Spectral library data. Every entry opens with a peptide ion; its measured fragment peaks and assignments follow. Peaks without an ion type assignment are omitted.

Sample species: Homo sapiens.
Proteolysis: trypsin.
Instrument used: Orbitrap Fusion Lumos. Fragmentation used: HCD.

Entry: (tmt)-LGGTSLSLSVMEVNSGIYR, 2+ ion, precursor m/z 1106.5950
136.076 -> 14 "immonium Y"
158.092 -> 13 "y1-NH3"
175.118 -> 31 "y1"
230.170 -> 100 "intact tag"
315.261 -> 28 "a1"
321.156 -> 13 "y2-NH3"
343.254 -> 33 "b1"
400.274 -> 15 "b2"
457.297 -> 13 "b3"
508.292 -> 9 "y4"
558.346 -> 13 "b4"
617.383 -> 10 "a5"
645.379 -> 20 "b5"
709.367 -> 8 "y6"
758.463 -> 19 "b6"
808.425 -> 28 "y7"
827.487 -> 8 "b7-H2O"
845.492 -> 30 "b7"
919.474 -> 9 "y8-H2O"
937.469 -> 14 "y8"
958.587 -> 15 "b8"
1027.599 -> 11 "b9-H2O"
1045.599 -> 16 "b9"
1068.521 -> 14 "y9"
1097.588 -> 43 "precursor-H2O(2+)"
1098.068 -> 13 "precursor-NH3(2+)"
1126.664 -> 14 "b10-H2O"
1144.669 -> 16 "b10"
1167.590 -> 15 "y10"
1254.611 -> 31 "y11"
1275.720 -> 12 "b11"
1367.710 -> 18 "y12"
1404.772 -> 12 "b12"
1454.721 -> 31 "y13"
Posterior probability: 99%

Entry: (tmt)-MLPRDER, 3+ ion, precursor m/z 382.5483
112.087 -> 6 "immonium R-NH3"
158.093 -> 8 "y1-NH3"
175.119 -> 47 "y1"
230.171 -> 49 "intact tag"
254.161 -> 5 "internal PR"
286.152 -> 7 "y2-H2O"
287.135 -> 8 "y2-NH3"
304.162 -> 100 "y2"
328.162 -> 11 "y5-NH3(2+)"
333.216 -> 21 "a1"
336.675 -> 8 "y5(2+)"
361.212 -> 71 "b1"
364.229 -> 8 "b4(2+)"
393.218 -> 8 "y6(2+)"
402.163 -> 6 "y3-NH3"
419.189 -> 15 "y3"
421.742 -> 16 "b5(2+)"
446.299 -> 10 "a2"
474.295 -> 45 "b2"
498.232 -> 7 "internal PRDE"
558.261 -> 8 "y4-NH3"
655.314 -> 33 "y5-NH3"
768.398 -> 10 "y6-NH3"
Posterior probability: 99%

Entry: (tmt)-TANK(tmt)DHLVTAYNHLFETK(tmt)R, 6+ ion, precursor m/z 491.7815
110.071 -> 43 "immonium H"
136.075 -> 12 "immonium Y"
175.118 -> 6 "y1"
230.169 -> 11 "intact tag"
317.216 -> 6 "y3(2+)"
375.886 -> 33 "b6(3+)"
381.737 -> 4 "y4(2+)"
387.232 -> 7 "y7(3+)"
413.580 -> 16 "b7(3+)"
437.279 -> 10 "b4(2+)"
446.603 -> 9 "b8(3+)"
455.272 -> 58 "y5(2+)"
479.600 -> 5 "y9(3+)"
480.285 -> 8 "b9(3+)"
486.277 -> 4 "b5-NH3(2+)"
488.945 -> 9 "precursor-NH3(6+)"
489.112 -> 7 "precursor-NH3(6+) iso1"
494.795 -> 100 "b5(2+)"
503.282 -> 7 "y10(3+)"
503.964 -> 10 "b10(3+)"
511.813 -> 47 "y6(2+)"
536.961 -> 11 "y11(3+)"
554.319 -> 11 "b6-H2O(2+)"
563.325 -> 56 "b6(2+)"
580.343 -> 20 "y7(2+)"
596.334 -> 6 "b12(3+)"
619.864 -> 10 "b7(2+)"
628.851 -> 5 "y8-NH3(2+)"
637.364 -> 15 "y8(2+)"
669.400 -> 7 "b8(2+)"
710.385 -> 7 "y9-NH3(2+)"
718.896 -> 16 "y9(2+)"
745.903 -> 6 "y10-NH3(2+)"
754.415 -> 19 "y10(2+)"
796.427 -> 7 "y11-NH3(2+)"
804.938 -> 17 "y11(2+)"
893.996 -> 3 "b12(2+)"
Posterior probability: 99%

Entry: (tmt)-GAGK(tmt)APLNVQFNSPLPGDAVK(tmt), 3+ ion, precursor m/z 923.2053
143.118 -> 6 "internal AV-CO"
171.111 -> 7 "internal AV"
230.170 -> 55 "intact tag"
270.111 -> 11 "internal PGD"
341.145 -> 14 "internal PGDA"
376.276 -> 45 "y1"
408.246 -> 14 "y6(2+)"
422.276 -> 17 "b5(2+)"
475.344 -> 18 "y2"
527.343 -> 15 "b7(2+)"
546.381 -> 41 "y3"
584.368 -> 48 "b8(2+)"
633.901 -> 42 "b9(2+)"
661.405 -> 6 "y4"
697.929 -> 48 "b10(2+)"
718.423 -> 9 "y5"
771.470 -> 17 "b11(2+)"
772.504 -> 12 "b4"
815.482 -> 100 "y6"
828.485 -> 21 "b12(2+)"
828.990 -> 34 "b12(2+) iso1"
843.541 -> 17 "b5"
862.997 -> 9 "b13-H2O(2+)"
863.491 -> 12 "b13-NH3(2+)"
872.000 -> 15 "b13(2+)"
917.530 -> 8 "precursor-NH3(3+)"
928.571 -> 8 "y7"
1025.620 -> 32 "y8"
1112.661 -> 7 "y9"
1167.735 -> 7 "b8"
1394.851 -> 8 "b10"
Posterior probability: 99%

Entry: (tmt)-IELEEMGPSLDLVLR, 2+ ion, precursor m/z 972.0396
175.118 -> 46 "y1"
230.170 -> 100 "intact tag"
271.176 -> 9 "y2-NH3"
315.259 -> 21 "a1"
343.254 -> 33 "b1"
413.203 -> 7 "internal PSLD"
444.300 -> 13 "a2"
472.297 -> 40 "b2"
500.355 -> 63 "y4"
585.383 -> 17 "b3"
686.427 -> 7 "a4"
714.423 -> 25 "b4"
815.488 -> 13 "y7"
843.462 -> 37 "b5"
912.540 -> 10 "y8"
963.539 -> 26 "precursor-NH3(2+)"
969.567 -> 19 "y9"
974.507 -> 26 "b6"
1031.525 -> 27 "b7"
1100.613 -> 25 "y10"
1229.656 -> 16 "y11"
1230.657 -> 20 "y11 iso1"
1358.686 -> 11 "y12"
1359.693 -> 16 "y12 iso1"
1443.722 -> 13 "b11"
1444.719 -> 16 "b11 iso1"
1471.788 -> 11 "y13"
1600.831 -> 9 "y14"
1601.831 -> 14 "y14 iso1"
Posterior probability: 99%

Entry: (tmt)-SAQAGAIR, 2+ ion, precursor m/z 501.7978
112.087 -> 3 "immonium R-NH3"
158.092 -> 12 "y1-NH3"
175.119 -> 63 "y1"
230.170 -> 39 "intact tag"
271.177 -> 16 "y2-NH3"
288.203 -> 3 "y2"
289.207 -> 7 "a1"
317.203 -> 12 "b1"
360.245 -> 5 "a2"
388.240 -> 11 "b2"
416.263 -> 4 "y4"
487.302 -> 9 "y5"
492.794 -> 15 "precursor-H2O(2+)"
493.286 -> 5 "precursor-NH3(2+)"
516.298 -> 29 "b3"
587.335 -> 16 "b4"
615.356 -> 9 "y6"
644.356 -> 55 "b5"
686.394 -> 17 "y7"
687.398 -> 26 "a6"
715.393 -> 100 "b6"
Posterior probability: 99%